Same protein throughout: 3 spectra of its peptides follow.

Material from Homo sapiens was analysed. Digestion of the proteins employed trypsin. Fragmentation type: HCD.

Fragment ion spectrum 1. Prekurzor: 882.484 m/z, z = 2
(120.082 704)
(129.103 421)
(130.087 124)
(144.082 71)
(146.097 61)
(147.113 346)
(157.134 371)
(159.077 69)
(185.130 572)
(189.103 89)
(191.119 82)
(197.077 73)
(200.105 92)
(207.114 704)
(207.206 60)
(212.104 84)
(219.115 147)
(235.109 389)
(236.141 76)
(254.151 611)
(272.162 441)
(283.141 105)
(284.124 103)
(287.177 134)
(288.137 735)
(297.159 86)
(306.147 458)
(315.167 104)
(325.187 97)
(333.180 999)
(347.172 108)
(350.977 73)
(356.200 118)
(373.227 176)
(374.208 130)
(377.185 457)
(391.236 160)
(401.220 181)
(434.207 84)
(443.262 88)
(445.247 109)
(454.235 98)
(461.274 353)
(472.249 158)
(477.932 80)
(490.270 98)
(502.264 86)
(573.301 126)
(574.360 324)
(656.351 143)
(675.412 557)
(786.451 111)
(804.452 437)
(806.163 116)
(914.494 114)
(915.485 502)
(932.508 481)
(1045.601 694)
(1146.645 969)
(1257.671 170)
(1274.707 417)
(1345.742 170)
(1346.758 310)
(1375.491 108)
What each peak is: y1 147.11, y3 333.18, y4 461.27, y5 574.36, y6 675.41, y7 804.45, y8 932.51, y9 1045.60, y10 1146.65, y11 1274.71, y12 1345.74, b2 185.13, b3 272.16, b5 490.27, y1-H2O 129.10, y1-NH3 130.09, y3-H2O 315.17, y4-H2O 443.26, y8-H2O 914.49, y8-NH3 915.49, y11-NH3 1257.67, b3-H2O 254.15, b4-H2O 401.22, a2 157.13, int. AS 159.08, int. FA-CO 191.12, int. AQ 200.11, int. SF-CO 207.11, int. FA 219.12, int. SF 235.11, int. ASF-H2O 288.14, int. ASF 306.15, int. FAQ 347.17, int. ASFA 377.19, int. SFAQ 434.21, Imm-F 120.08
ID: LASFAQTLQETLKGEK [99%]

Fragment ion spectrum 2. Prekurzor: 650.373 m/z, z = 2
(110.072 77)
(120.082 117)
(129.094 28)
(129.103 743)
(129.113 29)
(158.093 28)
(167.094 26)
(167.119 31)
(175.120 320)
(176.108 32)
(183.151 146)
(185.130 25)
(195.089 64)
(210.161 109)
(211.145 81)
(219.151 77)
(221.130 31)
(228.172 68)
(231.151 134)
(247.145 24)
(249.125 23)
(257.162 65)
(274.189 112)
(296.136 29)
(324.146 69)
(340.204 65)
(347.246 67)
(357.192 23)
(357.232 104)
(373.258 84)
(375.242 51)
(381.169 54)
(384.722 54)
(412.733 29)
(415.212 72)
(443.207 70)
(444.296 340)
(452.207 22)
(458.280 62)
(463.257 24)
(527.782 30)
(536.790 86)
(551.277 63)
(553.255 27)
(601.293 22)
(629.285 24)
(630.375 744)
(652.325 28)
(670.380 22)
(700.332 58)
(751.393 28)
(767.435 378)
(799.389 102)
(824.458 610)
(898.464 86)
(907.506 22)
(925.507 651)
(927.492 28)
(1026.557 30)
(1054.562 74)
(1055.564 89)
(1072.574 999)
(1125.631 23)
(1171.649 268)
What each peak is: y1 175.12, y2 274.19, y3 373.26, y4 444.30, y5 630.38, y6 767.44, y7 824.46, y7²⁺ 412.73, y8 925.51, y8²⁺ 463.26, y9 1072.57, y9²⁺ 536.79, y10 1171.65, b2 228.17, b3 375.24, b8 927.49, b9 1026.56, b10 1125.63, y1-NH3 158.09, y2-NH3 257.16, y9-H2O 1054.56, y9-H2O²⁺ 527.78, b2-H2O 210.16, b2-NH3 211.15, b3-H2O 357.23, b4-H2O 458.28, a3 347.25, int. GH-CO 167.09, int. GH 195.09, int. VF-CO 219.15, int. FT-CO 221.13, int. VF 247.15, int. FT 249.13, int. TGH 296.14, int. HW 324.15, int. WAV 357.19, int. GHW 381.17, int. FTGH 443.21, int. GHWA 452.21, Imm-H 110.07, Imm-F 120.08, Imm-R 129.11, y9-H2O+i 1055.56
ID: KVFTGHWAVVR [99%]

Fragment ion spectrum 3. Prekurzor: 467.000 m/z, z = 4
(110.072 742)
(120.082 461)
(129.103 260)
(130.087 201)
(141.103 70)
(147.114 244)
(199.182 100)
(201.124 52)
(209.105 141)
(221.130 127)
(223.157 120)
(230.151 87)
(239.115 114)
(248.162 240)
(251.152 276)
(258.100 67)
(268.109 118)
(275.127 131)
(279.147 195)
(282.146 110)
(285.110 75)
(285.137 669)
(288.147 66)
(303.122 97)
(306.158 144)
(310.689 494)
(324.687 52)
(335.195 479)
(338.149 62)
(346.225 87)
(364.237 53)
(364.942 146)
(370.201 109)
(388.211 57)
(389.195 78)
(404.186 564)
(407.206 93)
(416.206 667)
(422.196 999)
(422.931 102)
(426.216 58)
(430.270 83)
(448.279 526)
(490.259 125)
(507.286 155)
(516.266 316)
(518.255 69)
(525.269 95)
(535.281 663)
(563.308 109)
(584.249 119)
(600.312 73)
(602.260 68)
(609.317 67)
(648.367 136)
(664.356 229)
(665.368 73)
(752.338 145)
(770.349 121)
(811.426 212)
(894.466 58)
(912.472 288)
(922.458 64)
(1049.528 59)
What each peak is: y1 147.11, y2 248.16, y3 335.20, y4 448.28, y5 563.31, y6 664.36, y7 811.43, y8 912.47, y9 1049.53, y9²⁺ 525.27, y11²⁺ 609.32, b2 285.14, b3 422.20, b4 535.28, b5 648.37, b5²⁺ 324.69, y1-H2O 129.10, y1-NH3 130.09, y2-H2O 230.15, y4-H2O 430.27, y8-H2O 894.47, y9-H2O²⁺ 516.27, y11-H2O²⁺ 600.31, b3-H2O 404.19, a4 507.29, int. IS 201.12, int. AH 209.11, int. HL-CO 223.16, int. HT 239.12, int. HL 251.15, int. HH 275.13, int. PAH 306.16, int. HLI 364.24, int. HHL 388.21, int. PAHT 407.21, Imm-H 110.07, Imm-F 120.08
ID: FHHLIPAHTFTN[+0.9840]ISTK [99%]

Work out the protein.
Endonuclease/exonuclease/phosphatase family domain-containing protein 1 (EEPD1, Q7L9B9).

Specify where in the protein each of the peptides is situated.
LASFAQTLQETLKGEK (426-441), FHHLIPAHTFTNISTK (466-481), KVFTGHWAVVR (500-510).

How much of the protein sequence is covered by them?
43 of 569 residues; coverage 8%.